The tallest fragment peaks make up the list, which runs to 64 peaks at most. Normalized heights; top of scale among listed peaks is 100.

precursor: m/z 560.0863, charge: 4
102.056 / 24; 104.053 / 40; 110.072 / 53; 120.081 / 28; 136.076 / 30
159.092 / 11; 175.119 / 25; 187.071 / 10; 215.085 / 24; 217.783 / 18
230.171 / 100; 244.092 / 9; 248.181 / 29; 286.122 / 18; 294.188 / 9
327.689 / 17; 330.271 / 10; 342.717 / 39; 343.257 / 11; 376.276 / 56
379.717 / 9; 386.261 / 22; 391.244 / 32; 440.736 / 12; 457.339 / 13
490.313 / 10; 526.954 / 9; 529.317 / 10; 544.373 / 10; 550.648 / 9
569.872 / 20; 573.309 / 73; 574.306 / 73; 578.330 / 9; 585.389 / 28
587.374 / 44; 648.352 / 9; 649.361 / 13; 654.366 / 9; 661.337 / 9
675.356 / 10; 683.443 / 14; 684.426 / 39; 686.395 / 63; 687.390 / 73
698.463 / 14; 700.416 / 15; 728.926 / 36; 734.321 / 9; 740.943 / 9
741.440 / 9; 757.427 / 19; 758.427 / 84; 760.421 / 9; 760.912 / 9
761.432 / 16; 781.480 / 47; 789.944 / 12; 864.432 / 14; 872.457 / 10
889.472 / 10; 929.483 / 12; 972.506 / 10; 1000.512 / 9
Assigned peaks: {"376.276": "y1 +K[+229.1629]", "490.313": "y2 +N", "587.374": "y3 +P", "294.188": "y3++", "684.426": "y4 +P", "342.717": "y4++", "781.480": "y5 +P", "391.244": "y5++", "569.872": "y6++ +K[+229.1629]", "683.443": "y9++ +GAV", "740.943": "y10++ +D", "343.257": "b1 +[+229.1629]-I", "573.309": "b3 +DD", "686.395": "b4 +I", "757.427": "b5 +A", "872.457": "b6 +D", "929.483": "b7 +G", "1000.512": "b8 +A", "728.926": "b10++ +VK[+229.1629]", "244.092": "int(ADG)", "585.389": "int(GAVK[+229.1629])", "230.171": "tag ion", "741.440": "y10++ 13C"}
Sequences that fit:
- [+229.1629]-IDDIADGAVK[+229.1629]PPPNK[+229.1629], confident, 99%
PTMs: a TMT 6/10/11-plex tag on the N-terminus, a TMT 6/10/11-plex tag on K10 and a TMT 6/10/11-plex tag on K15
Precursor mass error: +5.6 ppm
Share of listed intensity explained: 45%
Bonds covered: 13 of 14
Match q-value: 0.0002
Measured neutral mass: 2236.316 Da
Stretches of unproven order: none

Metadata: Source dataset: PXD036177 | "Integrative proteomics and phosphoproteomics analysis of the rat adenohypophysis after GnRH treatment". Taxon: Rattus norvegicus. Recorded for this sample: material: adenohypophysis; multiplexed conditions: negative control and GnRH (gonadorelin) treated. Digestion: trypsin. Data were collected with HCD fragmentation on Q Exactive HF.